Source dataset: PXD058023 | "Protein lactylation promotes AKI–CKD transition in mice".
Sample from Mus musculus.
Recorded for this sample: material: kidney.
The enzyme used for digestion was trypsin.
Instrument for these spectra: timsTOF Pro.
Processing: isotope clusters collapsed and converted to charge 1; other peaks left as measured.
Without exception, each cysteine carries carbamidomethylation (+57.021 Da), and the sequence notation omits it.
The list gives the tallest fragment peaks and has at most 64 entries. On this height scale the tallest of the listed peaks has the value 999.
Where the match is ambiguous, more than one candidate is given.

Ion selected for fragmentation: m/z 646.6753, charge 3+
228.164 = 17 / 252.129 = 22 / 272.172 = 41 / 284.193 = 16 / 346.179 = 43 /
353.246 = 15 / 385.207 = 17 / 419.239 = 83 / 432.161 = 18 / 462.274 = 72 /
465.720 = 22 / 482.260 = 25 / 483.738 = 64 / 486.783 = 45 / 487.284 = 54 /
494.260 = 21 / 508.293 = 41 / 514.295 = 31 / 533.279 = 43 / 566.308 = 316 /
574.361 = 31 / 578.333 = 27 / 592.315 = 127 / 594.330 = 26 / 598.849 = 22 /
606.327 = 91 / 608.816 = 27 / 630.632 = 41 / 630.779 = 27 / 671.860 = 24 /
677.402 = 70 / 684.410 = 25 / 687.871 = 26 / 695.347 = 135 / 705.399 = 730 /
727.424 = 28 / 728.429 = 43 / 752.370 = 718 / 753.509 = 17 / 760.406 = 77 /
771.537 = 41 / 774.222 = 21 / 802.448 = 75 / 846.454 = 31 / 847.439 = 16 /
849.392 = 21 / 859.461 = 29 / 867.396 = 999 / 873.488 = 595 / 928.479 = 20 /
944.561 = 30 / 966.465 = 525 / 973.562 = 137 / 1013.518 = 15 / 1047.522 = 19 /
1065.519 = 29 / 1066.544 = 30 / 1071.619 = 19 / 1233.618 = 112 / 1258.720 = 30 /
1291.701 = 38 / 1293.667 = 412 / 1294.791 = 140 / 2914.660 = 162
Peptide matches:
- VFK[hydroxyisobutyryl]MIPAVVDGEFFPR, tentative
Neutral mass: 1937.004 Da
Annotated peaks:
228.164 = 17 [?] / 252.129 = 22 [?] / 272.172 = 41 [y2] / 284.193 = 16 [?] / 346.179 = 43 [int. K[hydroxyisobutyryl]M] /
353.246 = 15 [?] / 385.207 = 17 [int. AVVD] / 419.239 = 83 [y3] / 432.161 = 18 [?] / 462.274 = 72 [?] /
465.720 = 22 [?] / 482.260 = 25 [int. PAVVD] / 483.738 = 64 [y8^2] / 486.783 = 45 [b8^2] / 487.284 = 54 [b8^2 iso1] /
494.260 = 21 [?] / 508.293 = 41 [?] / 514.295 = 31 [?] / 533.279 = 43 [y9^2] / 566.308 = 316 [y4] /
574.361 = 31 [?] / 578.333 = 27 [?] / 592.315 = 127 [b4] / 594.330 = 26 [?] / 598.849 = 22 [?] /
606.327 = 91 [int. FK[hydroxyisobutyryl]MI] / 608.816 = 27 [?] / 630.632 = 41 [?] / 630.779 = 27 [?] / 671.860 = 24 [?] /
677.402 = 70 [a5] / 684.410 = 25 [?] / 687.871 = 26 [?] / 695.347 = 135 [y5] / 705.399 = 730 [b5] /
727.424 = 28 [?] / 728.429 = 43 [?] / 752.370 = 718 [y6] / 753.509 = 17 [?] / 760.406 = 77 [b13^2] /
771.537 = 41 [?] / 774.222 = 21 [?] / 802.448 = 75 [b6] / 846.454 = 31 [y14^2] / 847.439 = 16 [?] /
849.392 = 21 [y7-18] / 859.461 = 29 [?] / 867.396 = 999 [y7] / 873.488 = 595 [b7] / 928.479 = 20 [?] /
944.561 = 30 [?] / 966.465 = 525 [y8] / 973.562 = 137 [?] / 1013.518 = 15 [?] / 1047.522 = 19 [y9-18] /
1065.519 = 29 [y9] / 1066.544 = 30 [?] / 1071.619 = 19 [b9] / 1233.618 = 112 [y11] / 1258.720 = 30 [?] /
1291.701 = 38 [?] / 1293.667 = 412 [?] / 1294.791 = 140 [?] / 2914.660 = 162 [?]